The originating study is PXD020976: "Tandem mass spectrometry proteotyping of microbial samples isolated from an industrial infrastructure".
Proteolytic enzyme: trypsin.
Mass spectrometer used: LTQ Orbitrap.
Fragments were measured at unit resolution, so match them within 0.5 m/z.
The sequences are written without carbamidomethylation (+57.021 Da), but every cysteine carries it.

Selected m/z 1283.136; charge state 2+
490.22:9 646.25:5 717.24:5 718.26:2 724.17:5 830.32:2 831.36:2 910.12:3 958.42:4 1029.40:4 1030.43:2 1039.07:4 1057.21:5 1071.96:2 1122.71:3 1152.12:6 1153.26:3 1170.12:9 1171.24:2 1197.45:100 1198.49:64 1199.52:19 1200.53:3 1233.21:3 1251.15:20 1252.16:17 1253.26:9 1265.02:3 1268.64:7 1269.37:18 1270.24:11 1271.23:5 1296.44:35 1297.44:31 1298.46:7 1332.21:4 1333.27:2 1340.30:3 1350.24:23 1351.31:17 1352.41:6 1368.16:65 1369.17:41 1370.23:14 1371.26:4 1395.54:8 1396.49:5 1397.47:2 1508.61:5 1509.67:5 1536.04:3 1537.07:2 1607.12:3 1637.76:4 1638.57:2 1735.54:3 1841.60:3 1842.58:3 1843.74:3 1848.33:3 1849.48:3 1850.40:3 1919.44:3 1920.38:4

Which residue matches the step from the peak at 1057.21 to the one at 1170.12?
Here the gap is 112.91, a match for leucine or isoleucine (L/I) with its residue mass of 113.08.

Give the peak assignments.
m/z 490.22: y3+
m/z 646.25: y5+
m/z 717.24: y6+
m/z 830.32: y7+
m/z 958.42: y8+
m/z 1029.40: y9+
m/z 1197.45: y11+
m/z 1296.44: y12+
m/z 1395.54: y13+
m/z 1637.76: y15+
m/z 1071.96: y20++
m/z 724.17: b7+
m/z 1057.21: b10+
m/z 1170.12: b11+
m/z 1269.37: b12+
m/z 1368.16: b13+
m/z 1735.54: b17+
m/z 910.12: b9-H2O+
m/z 1039.07: b10-H2O+
m/z 1251.15: b12-H2O+
m/z 1350.24: b13-H2O+
m/z 718.26: y6+ isotope
m/z 1030.43: y9+ isotope
m/z 1171.24: b11+ isotope
m/z 1198.49: y11+ isotope
m/z 1252.16: b12-H2O+ isotope
m/z 1270.24: b12+ isotope
m/z 1297.44: y12+ isotope
m/z 1351.31: b13-H2O+ isotope
m/z 1369.17: b13+ isotope
m/z 1396.49: y13+ isotope
m/z 1638.57: y15+ isotope

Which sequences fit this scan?
#1 TGYTGEDGFELVVPAAQIAGVWER: near certain, 99%

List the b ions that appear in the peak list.
b7, b10, b11, b12, b13 and b17.